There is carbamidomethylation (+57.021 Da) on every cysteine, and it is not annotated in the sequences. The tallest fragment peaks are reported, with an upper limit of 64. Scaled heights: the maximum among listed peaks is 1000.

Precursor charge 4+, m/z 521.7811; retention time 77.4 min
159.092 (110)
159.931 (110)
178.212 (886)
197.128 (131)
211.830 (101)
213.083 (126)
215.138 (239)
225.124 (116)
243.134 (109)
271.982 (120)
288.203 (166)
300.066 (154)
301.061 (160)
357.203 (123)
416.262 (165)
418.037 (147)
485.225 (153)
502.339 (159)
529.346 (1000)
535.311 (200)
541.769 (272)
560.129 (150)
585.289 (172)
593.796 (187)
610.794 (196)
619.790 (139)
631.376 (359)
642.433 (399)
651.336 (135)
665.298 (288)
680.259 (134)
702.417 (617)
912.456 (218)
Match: YK(gg)EHPEALSCLLLQLR
ID confidence: 0.99
Modified residues: a diglycine remnant of ubiquitin on K2; Elemental formula: C92H150N26O27S; Mass error: +3.3 ppm; Cleavages seen: 8 of 15; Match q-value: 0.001; From protein: Integrator complex subunit 3 (INTS3, Q68E01); Location: 834-849; Organism: Homo sapiens; Precursor neutral mass: 2083.095 Da; Order not fixed by the main ion series: Y1-A7, L15-R16
Identified fragments: y2 (288.203); y3 (416.262); y4 (529.346); y5 (642.433); b7(2+) (485.225); b8(2+) (541.769); b9(2+) (585.289); b10(2+) (665.298)

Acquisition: Sampled organism(s): Homo sapiens. Experimental condition: strain: HEK293T; material: cells; genotype: mysterin RING finger mutant (H4014N) overexpression; extract: K-ε-GG ubiquitin remnant peptide enrichment. Enzyme used for proteolysis: trypsin. Note that the data were acquired on Orbitrap Fusion Lumos with HCD fragmentation.